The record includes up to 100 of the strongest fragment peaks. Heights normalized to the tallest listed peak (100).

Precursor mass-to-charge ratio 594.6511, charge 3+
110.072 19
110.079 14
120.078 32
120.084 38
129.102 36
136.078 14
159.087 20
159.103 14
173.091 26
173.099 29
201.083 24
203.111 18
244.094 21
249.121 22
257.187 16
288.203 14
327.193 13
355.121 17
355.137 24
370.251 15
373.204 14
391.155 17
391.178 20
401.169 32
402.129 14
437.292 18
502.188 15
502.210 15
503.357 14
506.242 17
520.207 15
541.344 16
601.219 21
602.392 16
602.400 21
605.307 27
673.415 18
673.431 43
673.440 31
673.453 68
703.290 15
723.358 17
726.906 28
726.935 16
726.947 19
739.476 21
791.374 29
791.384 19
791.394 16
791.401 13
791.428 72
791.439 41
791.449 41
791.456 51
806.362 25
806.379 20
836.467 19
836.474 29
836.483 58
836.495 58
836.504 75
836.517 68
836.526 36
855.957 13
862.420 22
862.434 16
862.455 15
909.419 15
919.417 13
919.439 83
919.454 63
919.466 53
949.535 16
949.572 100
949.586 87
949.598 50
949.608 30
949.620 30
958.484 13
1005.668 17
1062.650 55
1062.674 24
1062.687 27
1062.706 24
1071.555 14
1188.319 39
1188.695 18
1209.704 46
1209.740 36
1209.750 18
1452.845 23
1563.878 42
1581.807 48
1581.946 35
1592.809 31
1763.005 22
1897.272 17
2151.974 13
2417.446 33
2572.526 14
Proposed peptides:
1. AEENEFILYAVRKSI, very strong
Formula: C81H128N20O25 | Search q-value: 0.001 | Taxon: Homo sapiens | Observed mass: 1780.931 Da
Identified fragments: immonium F = 120.078, immonium Y = 136.078, a2 = 173.091, b2 = 201.083, y5 = 602.400, y6 = 673.440, y12²⁺ = 726.906, y13²⁺ = 791.439, y7 = 836.495, y14²⁺ = 855.957, y8 = 949.586, y9 = 1062.674, y10 = 1209.740, y12 = 1452.845

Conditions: The sample was obtained from Homo sapiens. Sample details: run type: fraction series; strain: IHW09004; material: HLA-homozygous B lymphoblastoid cells; medium: RPMI with 15% fetal bovine serum and sodium pyruvate; extract: HLA-DQ-bound peptides (SPVL3 antibody affinity eluate); fraction: RP-HPLC fraction 25. Data were acquired on peptides that had not been treated with a protease. Acquisition was done on TripleTOF 5600.